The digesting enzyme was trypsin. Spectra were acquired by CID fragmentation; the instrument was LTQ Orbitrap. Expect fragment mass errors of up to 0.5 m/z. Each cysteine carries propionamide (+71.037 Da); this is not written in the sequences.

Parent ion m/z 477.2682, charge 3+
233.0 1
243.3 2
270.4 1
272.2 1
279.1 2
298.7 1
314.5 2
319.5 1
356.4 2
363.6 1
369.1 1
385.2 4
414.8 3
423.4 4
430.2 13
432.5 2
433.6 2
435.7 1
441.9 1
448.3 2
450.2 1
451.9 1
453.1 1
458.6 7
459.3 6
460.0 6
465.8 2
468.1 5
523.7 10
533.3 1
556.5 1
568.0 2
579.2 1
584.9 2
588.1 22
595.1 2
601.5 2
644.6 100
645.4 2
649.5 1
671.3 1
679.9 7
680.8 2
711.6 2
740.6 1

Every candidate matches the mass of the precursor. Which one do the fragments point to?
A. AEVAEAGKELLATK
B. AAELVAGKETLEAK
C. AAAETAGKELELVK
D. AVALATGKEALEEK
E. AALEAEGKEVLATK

Answer: E
Ion matches (b and y): 6 for A, 8 for B, 6 for C, 5 for D and 11 for E.

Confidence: almost certain, 99%
Assigned peaks: y8++ (423.4); y10++ (523.7); y11++ (588.1); y12++ (644.6); y12+++ (430.2); y13++ (679.9); b4 (385.2)